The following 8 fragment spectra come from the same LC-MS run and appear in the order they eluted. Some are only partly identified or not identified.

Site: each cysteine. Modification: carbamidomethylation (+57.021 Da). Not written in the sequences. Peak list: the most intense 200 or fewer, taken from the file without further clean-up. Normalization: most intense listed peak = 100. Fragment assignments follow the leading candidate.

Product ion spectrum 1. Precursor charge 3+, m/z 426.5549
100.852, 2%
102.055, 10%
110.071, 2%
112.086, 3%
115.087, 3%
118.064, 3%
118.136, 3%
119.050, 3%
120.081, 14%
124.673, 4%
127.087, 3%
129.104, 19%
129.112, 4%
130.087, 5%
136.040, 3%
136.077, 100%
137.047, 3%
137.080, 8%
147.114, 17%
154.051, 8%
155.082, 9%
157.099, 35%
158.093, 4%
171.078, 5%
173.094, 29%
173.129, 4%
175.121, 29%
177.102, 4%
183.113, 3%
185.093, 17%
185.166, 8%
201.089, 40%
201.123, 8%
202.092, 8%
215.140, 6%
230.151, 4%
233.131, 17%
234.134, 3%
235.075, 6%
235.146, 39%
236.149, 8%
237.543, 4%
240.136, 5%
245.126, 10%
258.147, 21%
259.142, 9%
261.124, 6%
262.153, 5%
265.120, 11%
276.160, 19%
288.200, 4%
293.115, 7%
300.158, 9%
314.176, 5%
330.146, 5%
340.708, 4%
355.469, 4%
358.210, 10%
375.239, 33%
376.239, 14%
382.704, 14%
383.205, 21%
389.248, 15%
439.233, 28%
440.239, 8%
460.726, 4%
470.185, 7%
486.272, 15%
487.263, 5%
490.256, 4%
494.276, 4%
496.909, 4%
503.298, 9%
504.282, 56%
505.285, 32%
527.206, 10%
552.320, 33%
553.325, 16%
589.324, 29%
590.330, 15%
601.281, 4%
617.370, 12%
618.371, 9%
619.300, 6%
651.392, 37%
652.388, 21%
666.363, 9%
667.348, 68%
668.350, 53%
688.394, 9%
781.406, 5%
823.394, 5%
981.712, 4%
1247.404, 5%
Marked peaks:
m/z 102.06: immonium E
m/z 120.08: immonium F
m/z 129.10: y(1)-H2O
m/z 130.09: y(1)-NH3
m/z 147.11: y(1)
m/z 230.15: b(2)
m/z 258.15: y(2)-H2O
m/z 276.16: y(2)
m/z 358.21: b(3)
m/z 460.73: y(8)(2+)
m/z 490.26: y(4)
m/z 494.28: b(5)-H2O
m/z 601.28: y(5)-H2O
m/z 619.30: y(5)
m/z 823.39: y(7)
Leading candidate: TKQPGFEN[Deamidated]VEK, 0.90
Bonds covered: 7 of 10
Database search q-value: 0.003

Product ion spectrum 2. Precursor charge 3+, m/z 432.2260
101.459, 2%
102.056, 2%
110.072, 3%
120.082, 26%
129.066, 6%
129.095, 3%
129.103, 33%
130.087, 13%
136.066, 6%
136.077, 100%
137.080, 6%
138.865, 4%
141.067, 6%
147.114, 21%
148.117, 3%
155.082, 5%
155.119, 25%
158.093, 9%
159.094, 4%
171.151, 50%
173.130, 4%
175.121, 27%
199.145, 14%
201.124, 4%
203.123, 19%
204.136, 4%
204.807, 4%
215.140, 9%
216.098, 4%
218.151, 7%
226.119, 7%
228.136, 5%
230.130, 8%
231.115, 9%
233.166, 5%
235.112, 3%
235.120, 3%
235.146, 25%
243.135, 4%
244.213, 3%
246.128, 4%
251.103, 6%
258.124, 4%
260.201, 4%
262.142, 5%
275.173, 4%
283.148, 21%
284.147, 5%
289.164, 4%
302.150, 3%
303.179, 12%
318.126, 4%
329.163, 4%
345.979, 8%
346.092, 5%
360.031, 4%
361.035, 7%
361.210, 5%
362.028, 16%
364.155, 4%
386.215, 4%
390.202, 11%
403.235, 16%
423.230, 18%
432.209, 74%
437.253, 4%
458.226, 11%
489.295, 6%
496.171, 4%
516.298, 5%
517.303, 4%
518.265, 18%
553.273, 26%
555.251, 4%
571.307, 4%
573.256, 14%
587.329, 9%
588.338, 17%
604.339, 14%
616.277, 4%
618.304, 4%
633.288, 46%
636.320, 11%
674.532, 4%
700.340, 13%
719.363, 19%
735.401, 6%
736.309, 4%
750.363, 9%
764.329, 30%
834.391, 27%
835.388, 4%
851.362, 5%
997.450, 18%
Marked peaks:
m/z 129.10: y(1)-H2O
m/z 130.09: y(1)-NH3
m/z 136.08: immonium Y
m/z 137.08: immonium Y isotope
m/z 147.11: y(1)
m/z 148.12: y(1) isotope
m/z 171.15: a(2)
m/z 199.15: b(2)
m/z 262.14: y(2)
m/z 346.09: int. DN[Deamidated]D
m/z 361.21: y(3)
m/z 458.23: int. N[Deamidated]DKV
m/z 489.30: y(4)
m/z 604.34: y(5)
m/z 719.36: y(6)
m/z 834.39: y(7)
m/z 835.39: y(7) isotope
m/z 997.45: y(8)
Leading candidate: VVVYDN[Deamidated]DKVDK, 0.99
Bonds covered: 9 of 10
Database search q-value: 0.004

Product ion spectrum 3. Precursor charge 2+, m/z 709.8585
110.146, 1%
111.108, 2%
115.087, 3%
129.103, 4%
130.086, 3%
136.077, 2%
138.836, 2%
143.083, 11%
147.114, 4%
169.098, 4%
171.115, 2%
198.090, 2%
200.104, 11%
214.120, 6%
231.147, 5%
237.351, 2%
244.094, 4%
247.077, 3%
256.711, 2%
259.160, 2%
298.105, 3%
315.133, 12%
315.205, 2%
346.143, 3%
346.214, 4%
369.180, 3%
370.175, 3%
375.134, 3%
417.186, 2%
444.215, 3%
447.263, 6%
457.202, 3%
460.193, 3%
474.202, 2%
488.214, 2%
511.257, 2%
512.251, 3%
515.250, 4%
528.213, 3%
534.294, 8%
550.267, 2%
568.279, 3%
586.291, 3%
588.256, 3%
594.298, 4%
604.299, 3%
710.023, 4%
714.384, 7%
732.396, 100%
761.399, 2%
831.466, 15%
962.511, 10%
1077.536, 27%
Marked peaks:
m/z 115.09: a(2)
m/z 129.10: y(1)-H2O
m/z 130.09: y(1)-NH3
m/z 143.08: b(2)
m/z 147.11: y(1)
m/z 200.10: int. AQ
m/z 214.12: b(3)
m/z 244.09: int. QN[Deamidated]
m/z 247.08: int. N[Deamidated]M
m/z 315.13: int. AQN[Deamidated]
m/z 346.21: y(4)
m/z 375.13: int. QN[Deamidated]M
m/z 444.22: int. PTSTG
m/z 447.26: y(5)
m/z 457.20: b(5)
m/z 515.25: int. PTSTGA
m/z 534.29: y(6)
m/z 588.26: b(6)
m/z 594.30: y(12)-H2O(2+)
m/z 714.38: y(8)-H2O
m/z 732.40: y(8)
m/z 831.47: y(9)
m/z 962.51: y(10)
m/z 1077.54: y(11)
Leading candidate: AAAQN[Deamidated]MVPTSTGAAK, 0.98
Bonds covered: 10 of 14
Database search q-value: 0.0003

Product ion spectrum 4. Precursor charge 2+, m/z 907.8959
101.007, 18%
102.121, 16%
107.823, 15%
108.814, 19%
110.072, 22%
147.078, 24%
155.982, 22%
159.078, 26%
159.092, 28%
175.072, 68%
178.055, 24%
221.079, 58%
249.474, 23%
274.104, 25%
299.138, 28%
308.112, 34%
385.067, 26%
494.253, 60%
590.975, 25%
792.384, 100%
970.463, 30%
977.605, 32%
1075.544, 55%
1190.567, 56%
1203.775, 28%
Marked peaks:
m/z 110.07: immonium H
m/z 147.08: int. SS-CO
m/z 159.09: immonium W
m/z 175.07: int. SS
m/z 221.08: y(2)
m/z 274.10: int. GES
m/z 299.14: int. PSN
m/z 308.11: y(3)
m/z 494.25: b(4)
m/z 792.38: b(7)
m/z 1075.54: b(10)
m/z 1190.57: b(11)
Leading candidate: WVAHPSNPSVDMGESSD, 0.90
Bonds covered: 6 of 16
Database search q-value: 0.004

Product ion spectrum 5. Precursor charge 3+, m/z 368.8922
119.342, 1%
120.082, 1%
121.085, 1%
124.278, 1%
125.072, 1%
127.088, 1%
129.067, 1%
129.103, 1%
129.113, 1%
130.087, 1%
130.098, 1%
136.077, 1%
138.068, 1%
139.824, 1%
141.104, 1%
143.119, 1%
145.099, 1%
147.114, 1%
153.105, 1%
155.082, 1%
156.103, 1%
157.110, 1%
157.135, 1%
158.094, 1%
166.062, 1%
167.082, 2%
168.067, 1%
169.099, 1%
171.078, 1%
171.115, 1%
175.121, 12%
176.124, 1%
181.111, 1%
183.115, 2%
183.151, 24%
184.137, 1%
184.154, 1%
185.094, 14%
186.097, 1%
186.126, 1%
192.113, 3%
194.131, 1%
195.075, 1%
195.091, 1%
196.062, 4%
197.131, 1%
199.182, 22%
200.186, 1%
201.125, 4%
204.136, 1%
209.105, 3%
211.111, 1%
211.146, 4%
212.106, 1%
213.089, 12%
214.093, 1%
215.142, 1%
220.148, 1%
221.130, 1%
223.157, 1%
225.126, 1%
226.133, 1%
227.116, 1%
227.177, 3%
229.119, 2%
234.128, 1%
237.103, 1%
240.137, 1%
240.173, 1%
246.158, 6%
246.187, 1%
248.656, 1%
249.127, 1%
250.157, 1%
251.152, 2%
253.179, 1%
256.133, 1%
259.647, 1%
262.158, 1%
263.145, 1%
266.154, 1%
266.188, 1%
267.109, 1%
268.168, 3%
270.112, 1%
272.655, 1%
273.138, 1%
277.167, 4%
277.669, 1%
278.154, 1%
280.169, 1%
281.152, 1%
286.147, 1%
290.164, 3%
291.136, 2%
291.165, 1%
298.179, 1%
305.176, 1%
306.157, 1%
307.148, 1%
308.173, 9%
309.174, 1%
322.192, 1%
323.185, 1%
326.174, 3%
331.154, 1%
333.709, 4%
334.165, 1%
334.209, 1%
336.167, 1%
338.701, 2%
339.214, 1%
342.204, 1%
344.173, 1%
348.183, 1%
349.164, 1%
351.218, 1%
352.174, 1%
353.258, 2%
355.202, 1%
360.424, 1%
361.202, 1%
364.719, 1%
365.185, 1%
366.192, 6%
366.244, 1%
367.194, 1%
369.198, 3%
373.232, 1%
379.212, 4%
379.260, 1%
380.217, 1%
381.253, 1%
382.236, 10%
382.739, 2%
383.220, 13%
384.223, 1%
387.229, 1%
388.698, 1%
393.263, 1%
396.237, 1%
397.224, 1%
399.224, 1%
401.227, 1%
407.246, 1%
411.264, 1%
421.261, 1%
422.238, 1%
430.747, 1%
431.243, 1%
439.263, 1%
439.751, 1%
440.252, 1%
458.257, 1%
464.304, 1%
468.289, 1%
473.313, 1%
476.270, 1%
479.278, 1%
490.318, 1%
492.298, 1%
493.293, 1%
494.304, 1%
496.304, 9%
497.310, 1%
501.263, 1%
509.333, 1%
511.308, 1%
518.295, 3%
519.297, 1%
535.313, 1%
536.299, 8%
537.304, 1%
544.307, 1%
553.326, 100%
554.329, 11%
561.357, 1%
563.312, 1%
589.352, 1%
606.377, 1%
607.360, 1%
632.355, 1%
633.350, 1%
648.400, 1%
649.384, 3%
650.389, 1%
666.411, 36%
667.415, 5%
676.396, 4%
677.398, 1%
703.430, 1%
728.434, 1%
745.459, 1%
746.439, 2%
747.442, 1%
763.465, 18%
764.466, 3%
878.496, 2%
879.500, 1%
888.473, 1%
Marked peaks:
m/z 129.11: immonium R
m/z 143.12: int. IG-CO
m/z 157.11: y(1)-H2O
m/z 158.09: y(1)-NH3
m/z 171.12: int. IG
m/z 175.12: y(1)
m/z 176.12: y(1) isotope
m/z 181.11: int. HA-CO
m/z 183.15: int. PI-CO
m/z 184.15: int. PI-CO isotope
m/z 185.09: int. DP-CO
m/z 186.10: int. DP-CO isotope
m/z 192.11: y(3)(2+)
m/z 199.18: a(2)
m/z 200.19: a(2) isotope
m/z 201.13: int. ID-CO
m/z 209.11: int. HA
m/z 211.15: int. PI
m/z 213.09: int. DP
m/z 214.09: int. DP isotope
m/z 223.16: int. LH-CO
m/z 227.18: b(2)
m/z 229.12: int. ID
m/z 246.16: y(2)
m/z 248.66: y(4)(2+)
m/z 251.15: int. LH
m/z 268.17: int. PIG
m/z 277.17: y(5)(2+)
m/z 277.67: y(5)(2+) isotope
m/z 308.17: int. GLH
m/z 309.17: int. GLH isotope
m/z 322.19: int. LHA
m/z 326.17: int. IDP
m/z 333.71: y(6)(2+)
m/z 334.21: y(6)(2+) isotope
m/z 342.20: b(3)
m/z 366.19: y(3)-NH3
m/z 367.19: y(3)-NH3 isotope
m/z 379.21: int. GLHA
m/z 380.22: int. GLHA isotope
m/z 381.25: int. PIGL
m/z 382.24: y(7)(2+)
m/z 382.74: y(7)(2+) isotope
m/z 383.22: y(3)
m/z 384.22: y(3) isotope
m/z 411.26: a(4)
m/z 421.26: int. IGLH
m/z 430.75: y(8)-H2O(2+)
m/z 439.26: b(4)
m/z 439.75: y(8)(2+)
m/z 440.25: y(8)(2+) isotope
m/z 479.28: y(4)-NH3
m/z 496.30: y(4)
m/z 497.31: y(4) isotope
m/z 536.30: y(5)-NH3
m/z 537.30: y(5)-NH3 isotope
m/z 553.33: y(5)
m/z 554.33: y(5) isotope
m/z 589.35: int. PIGLHA
m/z 649.38: y(6)-NH3
m/z 650.39: y(6)-NH3 isotope
m/z 666.41: y(6)
m/z 667.42: y(6) isotope
m/z 746.44: y(7)-NH3
m/z 747.44: y(7)-NH3 isotope
m/z 763.47: y(7)
m/z 764.47: y(7) isotope
m/z 878.50: y(8)
m/z 879.50: y(8) isotope
Leading candidate: IIDPIGLHAR, 0.99
Bonds covered: 8 of 9
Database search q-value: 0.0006

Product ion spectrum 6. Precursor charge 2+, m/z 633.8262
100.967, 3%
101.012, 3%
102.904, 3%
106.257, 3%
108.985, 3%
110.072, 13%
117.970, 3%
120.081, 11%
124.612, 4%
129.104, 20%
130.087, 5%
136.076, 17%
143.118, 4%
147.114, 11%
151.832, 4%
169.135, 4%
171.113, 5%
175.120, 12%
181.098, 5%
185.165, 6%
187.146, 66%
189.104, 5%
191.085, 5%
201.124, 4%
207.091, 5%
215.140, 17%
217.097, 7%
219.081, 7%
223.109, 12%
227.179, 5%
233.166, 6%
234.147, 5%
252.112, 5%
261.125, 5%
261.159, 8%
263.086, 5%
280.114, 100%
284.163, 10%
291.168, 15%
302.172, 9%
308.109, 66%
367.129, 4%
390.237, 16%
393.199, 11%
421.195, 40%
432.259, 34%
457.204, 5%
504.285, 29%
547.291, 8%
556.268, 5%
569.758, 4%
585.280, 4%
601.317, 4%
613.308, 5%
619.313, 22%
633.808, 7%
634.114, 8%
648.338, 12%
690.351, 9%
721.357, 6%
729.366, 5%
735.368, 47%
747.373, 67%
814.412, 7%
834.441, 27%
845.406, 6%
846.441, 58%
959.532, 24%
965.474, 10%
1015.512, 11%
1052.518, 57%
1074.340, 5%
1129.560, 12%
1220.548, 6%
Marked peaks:
m/z 175.12: y(1)
m/z 187.15: a(2)
m/z 215.14: b(2)
m/z 284.16: b(3)-H2O
m/z 302.17: b(3)
m/z 432.26: y(4)
m/z 547.29: y(5)
m/z 619.31: b(6)
m/z 648.34: y(6)
m/z 735.37: y(7)
m/z 834.44: y(8)
m/z 965.47: y(9)
m/z 1052.52: y(10)
Leading candidate: TISMVSTN[Deamidated]GLSR, 0.99
Bonds covered: 8 of 11
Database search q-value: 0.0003

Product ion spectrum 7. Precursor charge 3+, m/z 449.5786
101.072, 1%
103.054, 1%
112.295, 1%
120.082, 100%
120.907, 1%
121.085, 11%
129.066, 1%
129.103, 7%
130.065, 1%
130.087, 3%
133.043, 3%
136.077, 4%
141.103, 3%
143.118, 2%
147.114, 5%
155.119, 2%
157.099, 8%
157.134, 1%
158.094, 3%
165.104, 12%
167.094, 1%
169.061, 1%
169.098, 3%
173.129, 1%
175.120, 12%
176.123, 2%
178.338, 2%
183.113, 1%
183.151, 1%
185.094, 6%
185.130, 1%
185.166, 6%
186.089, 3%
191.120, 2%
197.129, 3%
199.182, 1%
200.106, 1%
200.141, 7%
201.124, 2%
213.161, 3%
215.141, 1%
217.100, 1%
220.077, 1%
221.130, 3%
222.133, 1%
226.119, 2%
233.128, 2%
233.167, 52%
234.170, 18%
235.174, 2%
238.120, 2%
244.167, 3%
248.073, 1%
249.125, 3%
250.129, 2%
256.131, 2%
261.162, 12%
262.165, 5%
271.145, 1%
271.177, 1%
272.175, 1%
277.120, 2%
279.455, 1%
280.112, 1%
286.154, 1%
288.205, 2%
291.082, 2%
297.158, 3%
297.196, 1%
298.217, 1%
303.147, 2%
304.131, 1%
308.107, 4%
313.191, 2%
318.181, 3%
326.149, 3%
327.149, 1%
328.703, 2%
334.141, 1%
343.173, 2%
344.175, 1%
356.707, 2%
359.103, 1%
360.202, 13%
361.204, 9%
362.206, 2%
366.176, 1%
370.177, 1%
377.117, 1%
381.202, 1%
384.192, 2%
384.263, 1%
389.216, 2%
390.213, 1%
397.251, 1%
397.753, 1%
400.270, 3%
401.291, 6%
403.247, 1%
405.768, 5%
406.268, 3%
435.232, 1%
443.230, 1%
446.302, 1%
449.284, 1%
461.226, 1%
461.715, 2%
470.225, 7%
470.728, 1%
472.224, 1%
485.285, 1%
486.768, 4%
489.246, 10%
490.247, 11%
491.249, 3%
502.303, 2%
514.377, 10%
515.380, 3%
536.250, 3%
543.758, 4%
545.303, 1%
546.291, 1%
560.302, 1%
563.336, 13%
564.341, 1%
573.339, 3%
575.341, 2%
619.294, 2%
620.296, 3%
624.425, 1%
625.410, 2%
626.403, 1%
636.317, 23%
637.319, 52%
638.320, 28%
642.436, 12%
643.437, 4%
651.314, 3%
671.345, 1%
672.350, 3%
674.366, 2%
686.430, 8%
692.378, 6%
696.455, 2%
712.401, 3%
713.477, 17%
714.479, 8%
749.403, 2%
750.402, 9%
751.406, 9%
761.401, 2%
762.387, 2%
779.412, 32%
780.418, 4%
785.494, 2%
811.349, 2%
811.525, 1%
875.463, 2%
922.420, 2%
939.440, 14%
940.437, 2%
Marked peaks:
m/z 133.04: immonium C(cam)
m/z 158.09: y(1)-NH3
m/z 175.12: y(1)
m/z 176.12: y(1) isotope
m/z 197.13: b(2)-H2O
m/z 215.14: b(2)
m/z 271.18: y(2)-NH3
m/z 288.21: y(2)
m/z 502.30: y(4)
m/z 573.34: y(5)
m/z 671.35: y(6)-NH3
Leading candidate: ITCGKVDAVDLR, 0.35; else IAIASDHAGYSLK selected as M+1, 0.15
More than one sequence is compatible with the scan.

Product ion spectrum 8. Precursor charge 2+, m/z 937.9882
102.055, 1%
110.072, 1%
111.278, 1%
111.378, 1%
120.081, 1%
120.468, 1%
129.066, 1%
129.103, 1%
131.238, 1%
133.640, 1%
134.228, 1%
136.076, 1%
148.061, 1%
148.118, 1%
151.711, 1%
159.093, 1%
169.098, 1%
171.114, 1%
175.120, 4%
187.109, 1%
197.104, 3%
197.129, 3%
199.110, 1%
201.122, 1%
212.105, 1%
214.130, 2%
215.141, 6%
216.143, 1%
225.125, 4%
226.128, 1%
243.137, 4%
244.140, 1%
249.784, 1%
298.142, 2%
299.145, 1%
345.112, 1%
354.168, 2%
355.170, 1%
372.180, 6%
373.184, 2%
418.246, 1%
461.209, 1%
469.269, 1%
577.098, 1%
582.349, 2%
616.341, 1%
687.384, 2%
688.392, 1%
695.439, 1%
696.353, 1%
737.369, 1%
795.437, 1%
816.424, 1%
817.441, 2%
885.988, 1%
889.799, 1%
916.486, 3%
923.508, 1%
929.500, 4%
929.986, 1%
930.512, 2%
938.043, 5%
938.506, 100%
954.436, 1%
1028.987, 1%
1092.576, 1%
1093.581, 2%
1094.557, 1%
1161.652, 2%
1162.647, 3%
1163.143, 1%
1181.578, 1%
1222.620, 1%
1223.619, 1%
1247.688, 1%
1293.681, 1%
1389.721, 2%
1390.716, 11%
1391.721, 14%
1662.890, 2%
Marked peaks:
m/z 102.06: a(1)
m/z 136.08: immonium Y
m/z 175.12: y(1)
m/z 215.14: a(2)
m/z 216.14: a(2) isotope
m/z 225.13: b(2)-H2O
m/z 226.13: b(2)-H2O isotope
m/z 243.14: b(2)
m/z 244.14: b(2) isotope
m/z 298.14: int. PAE
m/z 299.15: int. PAE isotope
m/z 354.17: b(3)-H2O
m/z 355.17: b(3)-H2O isotope
m/z 372.18: b(3)
m/z 373.18: b(3) isotope
m/z 461.21: int. PAEY
m/z 616.34: y(5)
m/z 687.38: y(6)
m/z 688.39: y(6) isotope
m/z 816.42: y(7)
m/z 929.50: y(8)
m/z 930.51: y(8) isotope
m/z 1092.58: y(9)
m/z 1093.58: y(9) isotope
m/z 1389.72: y(12)
m/z 1390.72: y(12) isotope
m/z 1391.72: y(12) 2nd isotope
Leading candidate: EIEIPAEYLEAAQIER selected as M+1, 0.99
Bonds covered: 9 of 15
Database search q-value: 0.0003

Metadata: Protease used: trypsin. Instrument: Orbitrap Fusion Lumos; fragmentation: HCD.